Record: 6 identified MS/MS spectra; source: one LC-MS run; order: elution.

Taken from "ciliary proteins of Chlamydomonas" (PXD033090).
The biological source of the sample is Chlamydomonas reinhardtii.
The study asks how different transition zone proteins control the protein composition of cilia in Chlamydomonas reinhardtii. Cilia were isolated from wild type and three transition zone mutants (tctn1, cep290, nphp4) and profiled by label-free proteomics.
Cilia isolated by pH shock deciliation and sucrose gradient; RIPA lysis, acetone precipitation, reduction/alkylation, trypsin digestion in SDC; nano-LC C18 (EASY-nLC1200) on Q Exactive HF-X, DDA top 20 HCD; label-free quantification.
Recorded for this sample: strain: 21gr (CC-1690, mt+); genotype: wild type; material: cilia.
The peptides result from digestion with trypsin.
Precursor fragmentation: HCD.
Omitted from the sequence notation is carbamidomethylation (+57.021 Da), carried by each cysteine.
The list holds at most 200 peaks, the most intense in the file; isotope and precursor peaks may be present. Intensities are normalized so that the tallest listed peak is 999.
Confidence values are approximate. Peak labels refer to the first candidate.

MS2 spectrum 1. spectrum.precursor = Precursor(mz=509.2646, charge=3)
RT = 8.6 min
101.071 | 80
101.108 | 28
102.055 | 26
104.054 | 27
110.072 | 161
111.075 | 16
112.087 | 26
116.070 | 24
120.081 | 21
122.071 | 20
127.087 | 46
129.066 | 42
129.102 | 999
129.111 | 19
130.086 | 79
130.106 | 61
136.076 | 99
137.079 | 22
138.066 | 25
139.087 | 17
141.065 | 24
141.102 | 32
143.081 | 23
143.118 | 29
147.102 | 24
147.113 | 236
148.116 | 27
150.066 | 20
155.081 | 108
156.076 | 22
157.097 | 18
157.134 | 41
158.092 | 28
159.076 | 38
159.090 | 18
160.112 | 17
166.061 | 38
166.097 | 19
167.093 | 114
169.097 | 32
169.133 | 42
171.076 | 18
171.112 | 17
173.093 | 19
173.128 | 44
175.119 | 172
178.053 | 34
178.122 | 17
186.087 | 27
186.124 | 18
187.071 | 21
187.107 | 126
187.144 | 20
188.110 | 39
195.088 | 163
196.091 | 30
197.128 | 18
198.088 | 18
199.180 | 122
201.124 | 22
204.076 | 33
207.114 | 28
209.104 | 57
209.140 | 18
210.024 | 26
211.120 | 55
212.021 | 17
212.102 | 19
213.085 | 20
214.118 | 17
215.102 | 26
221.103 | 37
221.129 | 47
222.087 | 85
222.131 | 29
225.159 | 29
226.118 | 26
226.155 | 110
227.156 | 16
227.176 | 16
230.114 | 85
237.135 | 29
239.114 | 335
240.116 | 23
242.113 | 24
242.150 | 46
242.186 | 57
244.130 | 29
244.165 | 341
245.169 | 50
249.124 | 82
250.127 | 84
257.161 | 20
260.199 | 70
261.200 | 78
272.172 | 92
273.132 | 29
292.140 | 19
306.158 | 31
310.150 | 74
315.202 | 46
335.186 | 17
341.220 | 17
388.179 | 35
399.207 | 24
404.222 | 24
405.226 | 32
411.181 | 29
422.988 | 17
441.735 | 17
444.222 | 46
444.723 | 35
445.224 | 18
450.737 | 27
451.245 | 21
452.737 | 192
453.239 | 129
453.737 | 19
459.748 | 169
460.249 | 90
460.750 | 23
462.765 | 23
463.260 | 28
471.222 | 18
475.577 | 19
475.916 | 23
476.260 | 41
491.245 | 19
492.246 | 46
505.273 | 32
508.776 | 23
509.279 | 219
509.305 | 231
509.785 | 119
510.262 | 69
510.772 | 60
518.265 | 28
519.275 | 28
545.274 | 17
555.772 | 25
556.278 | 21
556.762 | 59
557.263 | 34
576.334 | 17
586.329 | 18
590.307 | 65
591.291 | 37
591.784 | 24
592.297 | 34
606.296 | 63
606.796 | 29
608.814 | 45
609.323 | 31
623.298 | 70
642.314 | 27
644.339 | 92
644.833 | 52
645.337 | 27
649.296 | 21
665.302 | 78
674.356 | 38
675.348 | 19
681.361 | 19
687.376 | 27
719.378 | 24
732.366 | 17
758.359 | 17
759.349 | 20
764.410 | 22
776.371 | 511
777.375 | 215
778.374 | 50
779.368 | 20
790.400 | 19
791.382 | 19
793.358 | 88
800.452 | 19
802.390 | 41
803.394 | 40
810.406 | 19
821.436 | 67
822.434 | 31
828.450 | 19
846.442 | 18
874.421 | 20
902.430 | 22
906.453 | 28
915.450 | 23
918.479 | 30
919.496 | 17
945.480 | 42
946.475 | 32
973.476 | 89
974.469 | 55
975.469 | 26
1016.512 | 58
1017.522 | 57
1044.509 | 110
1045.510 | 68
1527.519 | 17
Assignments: {"147.113": "y1+ +K", "244.165": "y2+ +P", "315.202": "y3+ +A", "462.765": "y9++", "608.814": "y11++ +YE", "644.339": "y12++ +A", "475.577": "y13+++ +H", "239.114": "b2+ +TH", "310.150": "b3+ +A", "556.762": "b10++", "606.296": "b11++ +V", "129.102": "y1-H2O+", "130.086": "y1-NH3+", "226.155": "y2-H2O+", "221.103": "b2-H2O+", "292.140": "b3-H2O+", "211.120": "a2+", "226.118": "int(PGA)", "242.150": "int(AVA)", "101.108": "imm. K", "102.055": "imm. E", "110.072": "imm. H", "112.087": "imm. R-NH3", "136.076": "imm. Y", "111.075": "imm. H 13C", "130.106": "y1-H2O+ 13C", "137.079": "imm. Y 13C", "148.116": "y1+ 13C", "227.156": "y2-H2O+ 13C", "240.116": "b2+ 13C", "245.169": "y2+ 13C", "475.916": "y13+++ 13C", "557.263": "b10++ 13C", "606.796": "b11++ 13C"}
Shortlist:
1. THAYEERPGAVAPK	90%
Bonds covered: 8 of 13; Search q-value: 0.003; Specificity: one end was not made by the enzyme

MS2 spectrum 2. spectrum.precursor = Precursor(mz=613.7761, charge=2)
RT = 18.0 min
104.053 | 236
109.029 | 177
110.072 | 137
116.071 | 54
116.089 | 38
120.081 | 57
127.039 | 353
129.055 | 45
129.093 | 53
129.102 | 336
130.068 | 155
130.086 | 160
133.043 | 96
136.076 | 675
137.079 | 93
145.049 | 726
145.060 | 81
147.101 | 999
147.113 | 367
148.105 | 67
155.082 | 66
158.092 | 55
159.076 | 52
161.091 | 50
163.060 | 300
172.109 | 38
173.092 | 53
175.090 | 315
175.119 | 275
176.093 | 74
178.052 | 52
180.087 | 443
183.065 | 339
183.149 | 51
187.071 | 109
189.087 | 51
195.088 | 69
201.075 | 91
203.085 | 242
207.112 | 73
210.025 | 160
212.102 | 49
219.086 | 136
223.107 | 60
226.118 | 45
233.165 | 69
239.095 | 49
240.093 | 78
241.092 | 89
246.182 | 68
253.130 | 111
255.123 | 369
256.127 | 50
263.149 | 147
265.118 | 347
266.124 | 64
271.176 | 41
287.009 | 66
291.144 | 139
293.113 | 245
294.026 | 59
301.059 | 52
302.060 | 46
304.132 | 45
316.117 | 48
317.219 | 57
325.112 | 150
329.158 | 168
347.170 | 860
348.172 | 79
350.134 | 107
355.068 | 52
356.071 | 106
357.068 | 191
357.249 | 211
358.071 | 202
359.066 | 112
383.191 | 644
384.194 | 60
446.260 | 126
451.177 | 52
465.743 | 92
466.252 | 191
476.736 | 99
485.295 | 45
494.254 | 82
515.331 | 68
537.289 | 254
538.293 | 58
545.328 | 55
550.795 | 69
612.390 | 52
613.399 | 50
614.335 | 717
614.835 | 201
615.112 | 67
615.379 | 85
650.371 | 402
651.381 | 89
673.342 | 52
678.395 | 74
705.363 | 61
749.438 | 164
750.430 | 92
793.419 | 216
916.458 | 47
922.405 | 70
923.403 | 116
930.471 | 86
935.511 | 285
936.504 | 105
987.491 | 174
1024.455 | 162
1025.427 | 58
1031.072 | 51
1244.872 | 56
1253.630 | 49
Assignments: {"147.113": "y1+ +K", "246.182": "y2+ +V", "317.219": "y3+ +A", "446.260": "y4+ +E", "545.328": "y5+ +V", "705.363": "y6+ +C", "922.405": "y8+ +GC", "203.085": "b2+ +MA", "304.132": "b3+ +T", "129.102": "y1-H2O+", "130.086": "y1-NH3+", "175.090": "a2+", "104.053": "imm. M", "133.043": "imm. C(cam)", "176.093": "a2+ 13C", "923.403": "y8+ 13C"}
Shortlist:
1. MATGCCVEAVK isolated at M+1	90%
Bonds covered: 8 of 10; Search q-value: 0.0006

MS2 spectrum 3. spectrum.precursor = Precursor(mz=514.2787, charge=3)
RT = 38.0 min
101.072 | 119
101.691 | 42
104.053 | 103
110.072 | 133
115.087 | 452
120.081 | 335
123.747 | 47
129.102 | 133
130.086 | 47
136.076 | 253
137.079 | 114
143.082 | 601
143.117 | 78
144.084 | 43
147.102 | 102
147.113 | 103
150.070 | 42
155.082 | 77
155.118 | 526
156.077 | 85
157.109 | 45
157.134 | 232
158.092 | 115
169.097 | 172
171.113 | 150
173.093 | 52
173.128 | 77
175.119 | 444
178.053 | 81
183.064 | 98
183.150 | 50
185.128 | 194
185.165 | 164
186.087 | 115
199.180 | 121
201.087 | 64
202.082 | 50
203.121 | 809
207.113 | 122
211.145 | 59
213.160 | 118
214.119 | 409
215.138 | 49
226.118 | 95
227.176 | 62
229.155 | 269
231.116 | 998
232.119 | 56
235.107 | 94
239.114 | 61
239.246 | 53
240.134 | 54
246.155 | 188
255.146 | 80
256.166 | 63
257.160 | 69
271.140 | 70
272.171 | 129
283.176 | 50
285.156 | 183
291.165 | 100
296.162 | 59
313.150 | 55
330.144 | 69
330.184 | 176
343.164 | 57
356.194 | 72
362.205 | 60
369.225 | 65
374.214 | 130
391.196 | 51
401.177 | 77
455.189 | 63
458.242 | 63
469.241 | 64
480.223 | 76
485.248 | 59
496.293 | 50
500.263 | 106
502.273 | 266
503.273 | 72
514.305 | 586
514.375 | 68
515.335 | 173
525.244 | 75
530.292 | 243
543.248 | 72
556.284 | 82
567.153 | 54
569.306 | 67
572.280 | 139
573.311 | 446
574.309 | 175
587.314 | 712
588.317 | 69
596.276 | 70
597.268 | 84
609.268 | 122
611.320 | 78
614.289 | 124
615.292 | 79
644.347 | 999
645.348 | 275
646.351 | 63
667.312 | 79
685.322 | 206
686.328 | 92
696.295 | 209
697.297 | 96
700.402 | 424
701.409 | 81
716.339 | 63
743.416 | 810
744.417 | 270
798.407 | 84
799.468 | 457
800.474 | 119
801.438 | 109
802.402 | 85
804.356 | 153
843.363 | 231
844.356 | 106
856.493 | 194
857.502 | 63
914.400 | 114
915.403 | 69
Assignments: {"175.119": "y1+ +R", "246.155": "y2+ +A", "374.214": "y3+ +Q", "502.273": "y4+ +Q", "573.311": "y5+ +A", "644.347": "y6+ +A", "743.416": "y7+ +V", "856.493": "y8+ +L", "143.082": "b2+ +AA", "214.119": "b3+ +A", "285.156": "b4+ +A", "356.194": "b5+ +A", "614.289": "b8+ +GSN", "685.322": "b9+ +A", "798.407": "b10+ +L", "157.109": "y1-H2O+", "158.092": "y1-NH3+", "485.248": "y4-NH3+", "556.284": "y5-NH3+", "596.276": "b8-H2O+", "597.268": "b8-NH3+", "667.312": "b9-H2O+", "115.087": "a2+", "257.160": "a4+", "271.140": "int(AAQ)", "101.072": "imm. Q", "144.084": "b2+ 13C", "503.273": "y4+ 13C", "574.309": "y5+ 13C", "615.292": "b8+ 13C", "645.348": "y6+ 13C", "646.351": "y6+ 13C2", "686.328": "b9+ 13C", "744.417": "y7+ 13C", "857.502": "y8+ 13C"}
Shortlist:
1. AAAAAGSNALVAAQQAR	99%
Bonds covered: 13 of 16; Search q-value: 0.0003; Specificity: one end was not made by the enzyme

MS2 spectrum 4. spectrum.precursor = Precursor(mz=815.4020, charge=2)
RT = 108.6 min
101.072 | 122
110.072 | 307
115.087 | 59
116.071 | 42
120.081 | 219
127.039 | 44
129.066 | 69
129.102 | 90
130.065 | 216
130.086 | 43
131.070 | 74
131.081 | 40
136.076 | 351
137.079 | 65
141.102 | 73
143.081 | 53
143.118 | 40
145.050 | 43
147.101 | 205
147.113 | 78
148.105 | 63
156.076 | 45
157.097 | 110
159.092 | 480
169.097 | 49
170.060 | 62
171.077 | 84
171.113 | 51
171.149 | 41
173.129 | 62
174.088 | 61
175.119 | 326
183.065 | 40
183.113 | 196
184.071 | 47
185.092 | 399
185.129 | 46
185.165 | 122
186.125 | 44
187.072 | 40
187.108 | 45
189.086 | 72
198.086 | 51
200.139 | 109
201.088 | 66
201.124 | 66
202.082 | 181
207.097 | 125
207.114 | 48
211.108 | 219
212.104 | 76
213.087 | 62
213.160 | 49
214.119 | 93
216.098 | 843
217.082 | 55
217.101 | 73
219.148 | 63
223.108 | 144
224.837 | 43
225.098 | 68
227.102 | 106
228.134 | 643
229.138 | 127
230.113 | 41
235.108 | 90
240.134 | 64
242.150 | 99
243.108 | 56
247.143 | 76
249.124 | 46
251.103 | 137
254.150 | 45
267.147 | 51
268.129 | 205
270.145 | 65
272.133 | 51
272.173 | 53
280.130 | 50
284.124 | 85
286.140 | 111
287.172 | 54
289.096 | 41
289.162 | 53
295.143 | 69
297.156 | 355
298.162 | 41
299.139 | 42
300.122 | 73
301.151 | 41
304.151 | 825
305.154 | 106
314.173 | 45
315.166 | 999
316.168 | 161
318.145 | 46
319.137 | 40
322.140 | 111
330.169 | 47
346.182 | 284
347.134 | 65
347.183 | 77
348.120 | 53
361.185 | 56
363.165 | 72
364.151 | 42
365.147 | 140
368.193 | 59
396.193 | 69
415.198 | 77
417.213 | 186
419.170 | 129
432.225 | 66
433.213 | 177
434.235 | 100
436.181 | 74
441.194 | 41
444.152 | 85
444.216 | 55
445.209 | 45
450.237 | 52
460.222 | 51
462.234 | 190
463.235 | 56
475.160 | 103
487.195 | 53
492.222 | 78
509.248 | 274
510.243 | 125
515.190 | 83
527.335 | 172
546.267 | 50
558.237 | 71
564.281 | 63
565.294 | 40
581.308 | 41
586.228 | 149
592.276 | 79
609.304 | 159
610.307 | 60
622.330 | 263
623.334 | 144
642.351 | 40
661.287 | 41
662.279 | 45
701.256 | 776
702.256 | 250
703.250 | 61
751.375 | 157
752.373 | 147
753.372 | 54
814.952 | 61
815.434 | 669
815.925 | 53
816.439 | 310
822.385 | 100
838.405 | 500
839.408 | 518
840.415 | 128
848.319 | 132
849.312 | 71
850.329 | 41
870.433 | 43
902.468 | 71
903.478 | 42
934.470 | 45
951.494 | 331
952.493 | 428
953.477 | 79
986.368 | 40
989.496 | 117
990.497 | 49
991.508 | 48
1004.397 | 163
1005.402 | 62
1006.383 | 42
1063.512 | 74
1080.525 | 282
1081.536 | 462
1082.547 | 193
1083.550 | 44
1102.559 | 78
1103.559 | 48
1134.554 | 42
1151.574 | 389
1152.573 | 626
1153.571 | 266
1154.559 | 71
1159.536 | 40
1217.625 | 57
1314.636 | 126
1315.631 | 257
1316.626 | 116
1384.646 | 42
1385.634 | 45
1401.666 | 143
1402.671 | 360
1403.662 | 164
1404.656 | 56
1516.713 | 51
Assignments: {"175.119": "y1+ +R", "289.162": "y2+ +N", "346.182": "y3+ +G", "509.248": "y4+ +Y", "622.330": "y5+ +L", "751.375": "y6+ +E", "838.405": "y7+ +S", "951.494": "y8+ +L", "1080.525": "y9+ +E", "1151.574": "y10+ +A", "1314.636": "y11+ +Y", "1401.666": "y12+ +S", "228.134": "b2+ +LN", "315.166": "b3+ +S", "272.133": "y2-NH3+", "492.222": "y4-NH3+", "934.470": "y8-NH3+", "1063.512": "y9-NH3+", "1134.554": "y10-NH3+", "1384.646": "y12-NH3+", "211.108": "b2-NH3+", "297.156": "b3-H2O+", "460.222": "b4-H2O+", "661.287": "b6-NH3+", "200.139": "a2+", "287.172": "a3+", "314.173": "int(AEL)", "322.140": "int(SYA)", "347.134": "int(NSY-H2O)", "364.151": "int(YAE)", "365.147": "int(NSY)", "436.181": "int(NSYA)", "136.076": "imm. Y", "137.079": "imm. Y 13C", "229.138": "b2+ 13C", "298.162": "b3-H2O+ 13C", "316.168": "b3+ 13C", "347.183": "y3+ 13C", "623.334": "y5+ 13C", "752.373": "y6+ 13C", "753.372": "y6+ 13C2", "839.408": "y7+ 13C", "840.415": "y7+ 13C2", "952.493": "y8+ 13C", "1081.536": "y9+ 13C", "1082.547": "y9+ 13C2", "1083.550": "y9+ 13C3", "1152.573": "y10+ 13C", "1153.571": "y10+ 13C2", "1315.631": "y11+ 13C", "1316.626": "y11+ 13C2", "1402.671": "y12+ 13C"}
Shortlist:
1. LNSYAELSELYGNR isolated at M+1	99%
Bonds covered: 12 of 13; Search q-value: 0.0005

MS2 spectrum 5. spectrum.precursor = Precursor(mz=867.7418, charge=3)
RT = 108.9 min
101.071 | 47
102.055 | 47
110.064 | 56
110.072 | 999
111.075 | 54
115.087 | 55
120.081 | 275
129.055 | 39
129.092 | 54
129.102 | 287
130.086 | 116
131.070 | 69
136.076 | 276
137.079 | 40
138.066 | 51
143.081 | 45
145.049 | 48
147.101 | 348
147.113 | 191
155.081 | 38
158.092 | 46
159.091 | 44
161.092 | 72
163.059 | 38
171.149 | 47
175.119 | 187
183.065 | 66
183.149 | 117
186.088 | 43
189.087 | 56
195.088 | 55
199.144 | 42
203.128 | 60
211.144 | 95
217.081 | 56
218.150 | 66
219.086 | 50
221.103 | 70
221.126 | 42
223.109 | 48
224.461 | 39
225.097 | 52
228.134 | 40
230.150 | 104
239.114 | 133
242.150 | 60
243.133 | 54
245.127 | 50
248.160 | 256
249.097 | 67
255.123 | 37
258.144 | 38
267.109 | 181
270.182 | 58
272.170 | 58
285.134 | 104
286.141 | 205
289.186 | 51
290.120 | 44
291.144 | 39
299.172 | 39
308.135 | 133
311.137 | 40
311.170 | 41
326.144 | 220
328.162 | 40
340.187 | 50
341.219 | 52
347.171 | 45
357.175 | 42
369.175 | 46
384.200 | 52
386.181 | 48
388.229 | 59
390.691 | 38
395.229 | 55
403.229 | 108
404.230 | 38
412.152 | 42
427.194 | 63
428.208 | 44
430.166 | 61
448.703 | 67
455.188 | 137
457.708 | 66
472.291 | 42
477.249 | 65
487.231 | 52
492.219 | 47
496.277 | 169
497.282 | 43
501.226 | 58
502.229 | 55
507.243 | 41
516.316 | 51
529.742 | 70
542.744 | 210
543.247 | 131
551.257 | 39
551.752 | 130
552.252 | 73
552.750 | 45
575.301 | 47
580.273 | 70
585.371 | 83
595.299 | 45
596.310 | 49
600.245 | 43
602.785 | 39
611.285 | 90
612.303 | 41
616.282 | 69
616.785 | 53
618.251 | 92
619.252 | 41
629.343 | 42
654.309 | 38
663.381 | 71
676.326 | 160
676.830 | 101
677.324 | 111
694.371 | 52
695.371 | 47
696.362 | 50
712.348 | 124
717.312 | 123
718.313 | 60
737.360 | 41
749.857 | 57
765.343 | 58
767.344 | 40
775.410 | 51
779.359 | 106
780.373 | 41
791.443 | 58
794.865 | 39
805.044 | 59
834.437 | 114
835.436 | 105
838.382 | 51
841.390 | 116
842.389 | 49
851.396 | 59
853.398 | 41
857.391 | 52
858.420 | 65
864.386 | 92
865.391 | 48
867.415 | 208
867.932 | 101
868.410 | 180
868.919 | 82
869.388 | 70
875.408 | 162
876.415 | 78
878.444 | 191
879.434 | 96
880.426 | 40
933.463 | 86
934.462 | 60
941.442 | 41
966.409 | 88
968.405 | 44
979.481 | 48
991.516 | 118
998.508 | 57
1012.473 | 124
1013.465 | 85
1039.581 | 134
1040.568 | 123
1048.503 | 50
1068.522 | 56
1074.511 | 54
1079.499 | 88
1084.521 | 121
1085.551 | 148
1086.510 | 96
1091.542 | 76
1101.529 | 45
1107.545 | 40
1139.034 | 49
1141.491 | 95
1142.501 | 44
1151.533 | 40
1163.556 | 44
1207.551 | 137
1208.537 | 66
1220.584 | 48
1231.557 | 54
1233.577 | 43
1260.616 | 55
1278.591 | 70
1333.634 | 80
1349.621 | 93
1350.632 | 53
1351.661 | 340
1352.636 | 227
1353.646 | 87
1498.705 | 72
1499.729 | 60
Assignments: {"147.113": "y1+ +K", "248.160": "y2+ +T", "395.229": "y3+ +F", "496.277": "y4+ +T", "712.348": "y6+ +TD", "875.408": "y7+ +Y", "1012.473": "y8+ +H", "1351.661": "y11+ +PIE", "676.326": "y11++", "1498.705": "y12+ +F", "749.857": "y12++", "189.087": "b2+ +TS", "326.144": "b3+ +H", "455.188": "b4+ +E", "618.251": "b5+ +Y", "717.312": "b6+ +V", "864.386": "b7+ +F", "501.226": "b8++ +H", "551.752": "b9++ +T", "794.865": "b13++", "129.102": "y1-H2O+", "130.086": "y1-NH3+", "230.150": "y2-H2O+", "1333.634": "y11-H2O+", "308.135": "b3-H2O+", "600.245": "b5-H2O+", "492.219": "b8-H2O++", "542.744": "b9-H2O++", "1231.557": "b10-H2O+", "616.282": "b10-H2O++", "161.092": "a2+", "427.194": "a4+", "183.149": "int(PI-CO)", "211.144": "int(PI)", "217.081": "int(TD)", "221.103": "int(HT-H2O)", "225.097": "int(SH)", "239.114": "int(HT)", "243.133": "int(IE)", "245.127": "int(FP)", "249.097": "int(HE-H2O)", "267.109": "int(HE)", "285.134": "int(FH)", "340.187": "int(PIE)", "384.200": "int(VFH)", "386.181": "int(FHT)", "477.249": "int(PIEH)", "102.055": "imm. E", "110.072": "imm. H", "120.081": "imm. F", "136.076": "imm. Y", "111.075": "imm. H 13C", "137.079": "imm. Y 13C", "497.282": "y4+ 13C", "543.247": "b9-H2O++ 13C", "552.252": "b9++ 13C", "552.750": "b9++ 13C2", "616.785": "b10-H2O++ 13C", "619.252": "b5+ 13C", "676.830": "y11++ 13C", "718.313": "b6+ 13C", "865.391": "b7+ 13C", "876.415": "y7+ 13C"}
Shortlist:
1. TSHEYVFHTFPIEHYTDTFTK isolated at M+1	99%
Bonds covered: 16 of 20; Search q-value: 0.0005

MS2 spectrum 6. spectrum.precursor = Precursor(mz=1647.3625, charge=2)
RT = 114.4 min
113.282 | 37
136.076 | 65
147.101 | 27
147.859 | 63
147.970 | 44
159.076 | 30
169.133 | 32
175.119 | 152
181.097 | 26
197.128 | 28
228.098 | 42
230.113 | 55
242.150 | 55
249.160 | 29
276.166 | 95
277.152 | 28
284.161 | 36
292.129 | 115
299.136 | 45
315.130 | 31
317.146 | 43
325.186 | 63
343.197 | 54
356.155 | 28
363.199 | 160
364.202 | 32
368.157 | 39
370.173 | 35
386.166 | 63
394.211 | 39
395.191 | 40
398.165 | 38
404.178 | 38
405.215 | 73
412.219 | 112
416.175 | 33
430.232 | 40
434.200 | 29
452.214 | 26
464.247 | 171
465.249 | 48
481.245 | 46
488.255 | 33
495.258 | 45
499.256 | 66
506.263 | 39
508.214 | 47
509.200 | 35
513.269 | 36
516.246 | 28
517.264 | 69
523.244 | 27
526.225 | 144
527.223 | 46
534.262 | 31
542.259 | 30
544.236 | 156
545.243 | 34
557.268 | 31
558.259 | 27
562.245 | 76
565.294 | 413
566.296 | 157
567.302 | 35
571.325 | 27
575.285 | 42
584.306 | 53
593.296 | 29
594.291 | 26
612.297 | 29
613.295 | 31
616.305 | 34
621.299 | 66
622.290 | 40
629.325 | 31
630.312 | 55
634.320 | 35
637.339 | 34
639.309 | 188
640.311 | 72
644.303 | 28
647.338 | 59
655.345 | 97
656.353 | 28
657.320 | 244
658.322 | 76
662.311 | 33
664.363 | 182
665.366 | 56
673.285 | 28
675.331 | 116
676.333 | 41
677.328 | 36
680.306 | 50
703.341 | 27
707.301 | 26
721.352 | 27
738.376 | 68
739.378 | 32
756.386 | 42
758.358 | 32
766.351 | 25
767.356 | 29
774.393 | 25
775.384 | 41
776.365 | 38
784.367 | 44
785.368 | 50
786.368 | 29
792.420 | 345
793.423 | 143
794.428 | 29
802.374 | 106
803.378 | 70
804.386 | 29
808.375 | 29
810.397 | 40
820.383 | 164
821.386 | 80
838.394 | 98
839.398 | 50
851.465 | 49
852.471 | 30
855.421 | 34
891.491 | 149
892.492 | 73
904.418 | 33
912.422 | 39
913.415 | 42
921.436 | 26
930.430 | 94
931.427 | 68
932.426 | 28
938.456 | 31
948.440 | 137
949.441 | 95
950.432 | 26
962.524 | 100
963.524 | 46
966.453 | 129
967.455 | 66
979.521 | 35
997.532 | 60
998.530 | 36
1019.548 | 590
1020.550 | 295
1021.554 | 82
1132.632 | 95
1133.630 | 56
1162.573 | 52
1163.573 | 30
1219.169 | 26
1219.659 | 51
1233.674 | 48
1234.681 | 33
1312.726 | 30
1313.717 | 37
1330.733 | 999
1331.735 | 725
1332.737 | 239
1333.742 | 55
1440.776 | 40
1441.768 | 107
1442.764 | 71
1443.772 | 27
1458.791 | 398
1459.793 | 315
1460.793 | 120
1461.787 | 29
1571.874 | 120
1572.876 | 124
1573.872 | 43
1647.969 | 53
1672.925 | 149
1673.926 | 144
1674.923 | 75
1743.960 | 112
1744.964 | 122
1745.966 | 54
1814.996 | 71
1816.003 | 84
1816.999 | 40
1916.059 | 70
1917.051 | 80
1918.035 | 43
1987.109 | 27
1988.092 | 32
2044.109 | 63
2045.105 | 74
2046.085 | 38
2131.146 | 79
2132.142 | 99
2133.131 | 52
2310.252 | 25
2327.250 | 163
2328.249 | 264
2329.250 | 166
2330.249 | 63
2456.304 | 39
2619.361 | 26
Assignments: {"175.119": "y1+ +R", "276.166": "y2+ +T", "363.199": "y3+ +S", "464.247": "y4+ +T", "565.294": "y5+ +T", "664.363": "y6+ +V", "792.420": "y7+ +Q", "891.491": "y8+ +V", "962.524": "y9+ +A", "1019.548": "y10+ +G", "1132.632": "y11+ +I", "1233.674": "y12+ +T", "1330.733": "y13+ +P", "1458.791": "y14+ +Q", "1571.874": "y15+ +I", "1672.925": "y16+ +T", "1743.960": "y17+ +A", "1814.996": "y18+ +A", "1916.059": "y19+ +T", "2044.109": "y21+ +GA", "2131.146": "y22+ +S", "2327.250": "y24+ +PV", "159.076": "b2+ +GT", "562.245": "b7+", "675.331": "b8+ +L", "838.394": "b9+ +Y", "966.453": "b10+ +Q", "1162.573": "b12+ +PV", "647.338": "y6-NH3+", "1312.726": "y13-H2O+", "1313.717": "y13-NH3+", "1440.776": "y14-H2O+", "1441.768": "y14-NH3+", "1219.659": "y25-NH3++", "228.098": "b3-H2O+", "315.130": "b4-H2O+", "416.175": "b5-H2O+", "544.236": "b7-H2O+", "657.320": "b8-H2O+", "820.383": "b9-H2O+", "948.440": "b10-H2O+", "810.397": "a9+", "938.456": "a10+", "169.133": "int(PV-CO)", "197.128": "int(PV)", "230.113": "int(TGA)", "242.150": "int(IQ)", "284.161": "int(PVS)", "292.129": "int(YQ)", "317.146": "int(STGA)", "325.186": "int(QPV)", "343.197": "int(TIQ)", "405.215": "int(LYQ)", "412.219": "int(QPVS)", "430.232": "int(QVTT)", "513.269": "int(PVSGAT)", "136.076": "imm. Y", "364.202": "y3+ 13C", "465.249": "y4+ 13C", "545.243": "b7-H2O+ 13C", "566.296": "y5+ 13C", "567.302": "y5+ 13C2", "658.322": "b8-H2O+ 13C", "665.366": "y6+ 13C", "676.333": "b8+ 13C", "793.423": "y7+ 13C", "794.428": "y7+ 13C2", "821.386": "b9-H2O+ 13C", "839.398": "b9+ 13C", "892.492": "y8+ 13C", "949.441": "b10-H2O+ 13C", "963.524": "y9+ 13C", "967.455": "b10+ 13C", "1020.550": "y10+ 13C", "1021.554": "y10+ 13C2", "1133.630": "y11+ 13C", "1163.573": "b12+ 13C", "1234.681": "y12+ 13C", "1331.735": "y13+ 13C", "1332.737": "y13+ 13C2", "1333.742": "y13+ 13C3", "1442.764": "y14-NH3+ 13C", "1443.772": "y14-NH3+ 13C2", "1459.793": "y14+ 13C", "1460.793": "y14+ 13C2", "1461.787": "y14+ 13C3", "1572.876": "y15+ 13C", "1573.872": "y15+ 13C2", "1673.926": "y16+ 13C", "1674.923": "y16+ 13C2", "1744.964": "y17+ 13C", "1745.966": "y17+ 13C2", "1816.003": "y18+ 13C", "1816.999": "y18+ 13C2", "1917.051": "y19+ 13C", "2045.105": "y21+ 13C", "2132.142": "y22+ 13C", "2133.131": "y22+ 13C2", "2328.249": "y24+ 13C", "2329.250": "y24+ 13C2", "2330.249": "y24+ 13C3"}
Shortlist:
1. GTSSTGALYQPVSGATAATIQPTIGAVQVTTSTR isolated at M+1	99%
Bonds covered: 26 of 33; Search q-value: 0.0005